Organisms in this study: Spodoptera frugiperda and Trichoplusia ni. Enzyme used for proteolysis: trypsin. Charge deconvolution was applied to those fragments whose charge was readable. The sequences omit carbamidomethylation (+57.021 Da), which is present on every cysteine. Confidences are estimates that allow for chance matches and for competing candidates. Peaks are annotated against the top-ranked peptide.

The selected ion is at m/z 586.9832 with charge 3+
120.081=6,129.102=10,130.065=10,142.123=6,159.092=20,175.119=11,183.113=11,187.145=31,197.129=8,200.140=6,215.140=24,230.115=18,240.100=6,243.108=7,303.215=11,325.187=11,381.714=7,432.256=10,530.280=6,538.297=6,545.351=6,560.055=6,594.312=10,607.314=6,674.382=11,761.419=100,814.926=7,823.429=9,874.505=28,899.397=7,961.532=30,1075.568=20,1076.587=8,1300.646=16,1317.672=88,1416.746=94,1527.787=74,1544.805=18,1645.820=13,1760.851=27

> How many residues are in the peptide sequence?
The peptide has 15 residues.

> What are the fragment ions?
175.119 [y1 +R]; 303.215 [y2 +K]; 432.256 [y3 +E]; 545.351 [y4 +I]; 674.382 [y5 +E]; 761.419 [y6 +S]; 874.505 [y7 +L]; 961.532 [y8 +S]; 1075.568 [y9 +N]; 538.297 [y9^2]; 1317.672 [y11 +NQ]; 1416.746 [y12 +V]; 1544.805 [y13 +Q]; 1645.820 [y14 +T]; 823.429 [y14^2]; 215.140 [b2 +LT]; 1300.646 [y11-NH3]; 1527.787 [y13-NH3]; 814.926 [y14-NH3^2]; 197.129 [b2-H2O]; 325.187 [b3-H2O]; 187.145 [a2]; 230.115 [TQ internal]; 243.108 [NQ internal]

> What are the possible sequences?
{"LTQVNQNSLSEIEKR": "99%"}

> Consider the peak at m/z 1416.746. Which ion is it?
Peak at m/z 1416.746, assigned y12: the last 12 residues (VNQNSLSEIEKR), charge 1+.

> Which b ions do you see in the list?
b2.

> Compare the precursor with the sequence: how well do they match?
The calculated m/z equals 586.9830; accordingly, the error equals +0.3 ppm.

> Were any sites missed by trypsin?
n = 1; after K14.